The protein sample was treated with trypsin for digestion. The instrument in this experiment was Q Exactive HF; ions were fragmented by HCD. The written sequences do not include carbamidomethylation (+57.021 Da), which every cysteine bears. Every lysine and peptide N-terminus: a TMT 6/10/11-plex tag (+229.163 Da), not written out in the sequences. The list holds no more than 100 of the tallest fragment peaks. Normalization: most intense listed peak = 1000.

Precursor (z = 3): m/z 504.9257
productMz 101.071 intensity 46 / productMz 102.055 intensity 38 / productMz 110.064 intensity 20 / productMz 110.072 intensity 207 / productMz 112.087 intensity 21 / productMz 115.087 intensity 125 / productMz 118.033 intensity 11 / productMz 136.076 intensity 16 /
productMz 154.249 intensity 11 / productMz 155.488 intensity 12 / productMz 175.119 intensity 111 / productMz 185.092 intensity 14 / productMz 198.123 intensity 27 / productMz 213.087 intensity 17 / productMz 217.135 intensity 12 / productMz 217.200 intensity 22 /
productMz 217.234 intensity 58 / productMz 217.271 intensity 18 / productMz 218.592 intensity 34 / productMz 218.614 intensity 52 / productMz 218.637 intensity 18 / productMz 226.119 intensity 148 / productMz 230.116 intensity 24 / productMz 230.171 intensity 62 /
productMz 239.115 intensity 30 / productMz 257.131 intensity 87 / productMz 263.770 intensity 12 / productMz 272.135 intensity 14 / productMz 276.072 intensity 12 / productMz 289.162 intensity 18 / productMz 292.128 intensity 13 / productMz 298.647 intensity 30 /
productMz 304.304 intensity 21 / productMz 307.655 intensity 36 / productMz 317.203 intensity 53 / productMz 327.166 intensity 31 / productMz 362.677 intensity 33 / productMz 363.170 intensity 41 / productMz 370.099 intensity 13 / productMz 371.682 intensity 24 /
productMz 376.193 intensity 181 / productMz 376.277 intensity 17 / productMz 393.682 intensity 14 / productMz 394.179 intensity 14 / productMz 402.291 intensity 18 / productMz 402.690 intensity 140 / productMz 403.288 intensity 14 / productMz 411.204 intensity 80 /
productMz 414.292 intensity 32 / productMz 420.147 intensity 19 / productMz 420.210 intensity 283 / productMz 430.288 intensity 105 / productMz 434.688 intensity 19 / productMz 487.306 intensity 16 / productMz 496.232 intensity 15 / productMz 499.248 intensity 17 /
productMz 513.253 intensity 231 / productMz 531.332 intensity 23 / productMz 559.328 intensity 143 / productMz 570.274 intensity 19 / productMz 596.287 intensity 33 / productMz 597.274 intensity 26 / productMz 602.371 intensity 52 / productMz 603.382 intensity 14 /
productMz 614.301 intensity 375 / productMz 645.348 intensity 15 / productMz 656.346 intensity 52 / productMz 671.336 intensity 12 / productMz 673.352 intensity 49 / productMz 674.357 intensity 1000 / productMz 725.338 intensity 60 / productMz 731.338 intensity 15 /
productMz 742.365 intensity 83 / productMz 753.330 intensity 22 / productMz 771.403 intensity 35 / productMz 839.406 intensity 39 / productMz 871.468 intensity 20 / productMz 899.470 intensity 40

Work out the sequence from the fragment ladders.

From precursor m/z 504.9257 and charge 3+, the neutral mass comes to 1511.755 Da.

y ions read from the C-terminal end; the starting point is water plus a proton (19.018):
y1 175.119: +156.101 = R
y2 289.162: +114.043 = N
y3 376.193: +87.031 = S
y4 513.253: +137.060 = H
y5 614.301: +101.048 = T
y6 742.365: +128.064 = Q
y7 839.406: +97.041 = P
From the last y ion to the whole peptide (MH+): 673.36 = an unresolved gap

b series, read from the N-terminus, starting from a proton (1.007):
b1 317.203: +316.196 = S with the terminal +229.16
b2 430.288: +113.085 = L/I
b3 559.328: +129.040 = E
b4 674.357: +115.029 = D
b5 771.403: +97.046 = P
b6 899.470: +128.067 = Q

The spectrum is assigned to SLEDPQTHSNR, calculated mass 1511.753 Da. Note that the steps do not separate L from I.

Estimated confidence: 0.99
Fragment ions: y1 (175.119); y2 (289.162); y3 (376.193); y4 (513.253); y4^2+ (257.131); y5 (614.301); y5^2+ (307.655); y6 (742.365); y6^2+ (371.682); y7 (839.406); y7^2+ (420.210); b1 (317.203); b2 (430.288); b3 (559.328); b4 (674.357); b5 (771.403); b6 (899.470); y2-17 (272.135); y4-17 (496.232); y5-18 (596.287); y5-17 (597.274); y5-18^2+ (298.647); y6-17 (725.338); y6-18^2+ (362.677); y6-17^2+ (363.170); y7-18^2+ (411.204); b4-18 (656.346); a2 (402.291); a3 (531.332); a6 (871.468); p-17^3+ (499.248); int(DP-28) (185.092); int(PQ-28) (198.123); int(DP) (213.087); int(PQ) (226.119); int(QT) (230.116); int(TH) (239.115); int(PQT) (327.166); immonium Q (101.071); immonium E (102.055); immonium H (110.072); immonium R-17 (112.087); tag ion (230.171)